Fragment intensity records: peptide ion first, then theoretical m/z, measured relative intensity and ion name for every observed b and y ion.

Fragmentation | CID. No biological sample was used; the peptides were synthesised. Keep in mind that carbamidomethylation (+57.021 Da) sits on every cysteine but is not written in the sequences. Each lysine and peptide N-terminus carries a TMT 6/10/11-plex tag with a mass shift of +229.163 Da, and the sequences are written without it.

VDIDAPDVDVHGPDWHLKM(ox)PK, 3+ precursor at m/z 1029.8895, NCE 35
329.239(4) <b1>;376.276(8) <y1>;444.266(29) <b2>;473.328(25) <y2>;557.350(8) <b3>;620.364(4) <y3>;672.377(88) <b4>;703.362(8) <b11²⁺>;
707.426(46) <y7²⁺>;731.872(8) <b12²⁺>;743.414(25) <b5>;813.466(17) <y9²⁺>;837.912(42) <b14²⁺>;841.976(46) <y10²⁺>;910.506(8) <y11²⁺>;930.952(4) <b15²⁺>;
955.493(38) <b7>;960.040(100) <y12²⁺>;977.622(38) <y4>;999.481(17) <b16²⁺>;1054.562(4) <b8>;1056.023(8) <b17²⁺>;1067.088(33) <y14²⁺>;1090.706(4) <y5>;
1124.601(4) <y15²⁺>;1169.589(71) <b9>;1173.127(17) <y16²⁺>;1208.646(79) <y17²⁺>;1227.765(4) <y6>;1234.652(21) <b18²⁺>;1266.160(8) <y18²⁺>;1268.657(17) <b10>;
1308.170(17) <b19²⁺>;1322.702(25) <y19²⁺>;1380.215(4) <y20²⁺>;1405.716(17) <b11>;1413.844(17) <y7>;1462.738(4) <b12>;1674.817(17) <b14>;1682.945(4) <y10>

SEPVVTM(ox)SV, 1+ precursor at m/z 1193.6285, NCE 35
446.245(41) <b2>;453.201(2) <y4>;543.298(11) <b3>;552.270(2) <y5>;642.366(62) <b4>;741.434(100) <b5>;748.391(29) <y7>;842.482(52) <b6>;
877.434(3) <y8>;989.518(31) <b7>;1076.550(29) <b8>

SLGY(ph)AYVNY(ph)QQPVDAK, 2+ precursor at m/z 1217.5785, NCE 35
376.276(13) <y1>;430.286(12) <b2>;447.313(60) <y2>;487.308(6) <b3>;562.340(28) <y3>;629.308(3) <y8²⁺>;661.408(6) <y4>;686.329(3) <y9²⁺>;
730.337(21) <b4>;735.863(2) <y10²⁺>;758.461(100) <y5>;801.375(24) <b5>;817.395(5) <y11²⁺>;852.913(3) <y12²⁺>;886.520(13) <y6>;964.438(23) <b6>;
974.428(3) <y13²⁺>;1002.939(3) <y14²⁺>;1014.578(9) <y7>;1059.481(4) <y15²⁺>;1063.506(48) <b7>;1177.549(72) <b8>;1257.608(16) <y8>;1371.651(38) <y9>;
1420.579(13) <b9>;1470.719(11) <y10>;1548.637(14) <b10>;1633.782(13) <y11>;1676.696(42) <b11>;1704.820(10) <y12>;1773.749(2) <b12>;1872.817(9) <b13>;
1947.849(2) <y13>;1987.844(42) <b14>

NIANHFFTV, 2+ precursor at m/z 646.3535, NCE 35
219.134(1) <y2>;344.213(3) <b1>;366.202(2) <y3>;390.222(42) <b5²⁺>;457.297(5) <b2>;463.756(100) <b6²⁺>;513.271(2) <y4>;528.334(14) <b3>;
537.290(79) <b7²⁺>;587.814(50) <b8²⁺>;642.377(1) <b4>;764.373(1) <y6>;779.436(24) <b5>;835.410(2) <y7>;926.505(10) <b6>;1073.573(1) <b7>

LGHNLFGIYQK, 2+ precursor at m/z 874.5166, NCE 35
343.254(21) <b1>;376.276(57) <y1>;382.734(2) <b5²⁺>;400.276(17) <b2>;456.269(1) <b6²⁺>;484.779(6) <b7²⁺>;504.334(30) <y2>;537.335(30) <b3>;
541.321(3) <b8²⁺>;606.353(3) <y8²⁺>;622.853(2) <b9²⁺>;651.378(65) <b4>;667.398(91) <y3>;674.882(4) <y9²⁺>;686.882(2) <b10²⁺>;703.393(4) <y10²⁺>;
764.462(56) <b5>;780.482(20) <y4>;837.503(100) <y5>;911.530(49) <b6>;968.552(34) <b7>;984.572(99) <y6>;1081.636(54) <b8>;1097.656(59) <y7>;
1211.699(55) <y8>;1244.699(33) <b9>;1348.757(19) <y9>;1372.757(41) <b10>;1405.779(39) <y10>

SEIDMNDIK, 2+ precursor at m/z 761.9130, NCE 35
317.202(4) <b1>;376.276(17) <y1>;446.245(15) <b2>;489.360(80) <y2>;559.329(9) <b3>;604.387(5) <y3>;674.356(63) <b4>;718.430(7) <y4>;
805.396(7) <b5>;849.470(56) <y5>;919.439(5) <b6>;964.497(14) <y6>;1034.466(100) <b7>;1077.581(13) <y7>;1147.550(13) <b8>;1206.624(5) <y8>